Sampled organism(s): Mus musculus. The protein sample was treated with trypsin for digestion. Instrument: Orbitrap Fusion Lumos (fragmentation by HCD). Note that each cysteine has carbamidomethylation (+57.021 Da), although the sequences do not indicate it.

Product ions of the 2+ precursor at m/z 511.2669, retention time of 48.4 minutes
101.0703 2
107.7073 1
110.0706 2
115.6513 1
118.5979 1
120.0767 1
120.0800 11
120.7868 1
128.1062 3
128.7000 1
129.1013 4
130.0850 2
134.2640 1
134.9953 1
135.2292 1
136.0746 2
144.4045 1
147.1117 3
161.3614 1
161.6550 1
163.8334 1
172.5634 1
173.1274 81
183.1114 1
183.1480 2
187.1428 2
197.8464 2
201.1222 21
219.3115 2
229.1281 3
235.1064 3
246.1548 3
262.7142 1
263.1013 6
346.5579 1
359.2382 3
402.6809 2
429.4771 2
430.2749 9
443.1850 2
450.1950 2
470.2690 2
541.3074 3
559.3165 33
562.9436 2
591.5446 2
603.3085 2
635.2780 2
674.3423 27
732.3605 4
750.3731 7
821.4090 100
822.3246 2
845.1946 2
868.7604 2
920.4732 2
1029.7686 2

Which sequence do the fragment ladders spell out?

The precursor ion (m/z 511.2669, charge 2+) has a neutral mass of 1020.519 Da.

We read the y series from the C-terminus, starting from water plus a proton (19.018):
y2 246.1548: +227.1370 = possibly A + R, or L/I + N, or Q + V
y3 359.2382: +113.0834 = L/I
y4 430.2749: +71.0367 = A
y5 559.3165: +129.0416 = E
y6 674.3423: +115.0258 = D
y7 821.4090: +147.0667 = F
y8 920.4732: +99.0642 = V
From the last y ion to the intact peptide (MH+): 101.05 = T

Partial sequence: TVFDEAL<gap 227.1370>. Any L could be I.

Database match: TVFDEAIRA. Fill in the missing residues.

227.1370 = RA (calculated 227.138)
Whole peptide: calculated 1020.524 Da, measured 1020.519.

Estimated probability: 99%
Assignments: 821.4090 is y7+; 173.1274 is a2+; 559.3165 is y5+; 674.3423 is y6+; 201.1222 is b2+; 120.0800 is imm(F); 430.2749 is y4+; 263.1013 is int FD; 235.1064 is int FD-CO; 246.1548 is y2+; 359.2382 is y3+; 541.3074 is y5-H2O+; 229.1281 is y2-NH3+; 470.2690 is int EAIR; 920.4732 is y8+; 183.1114 is b2-H2O+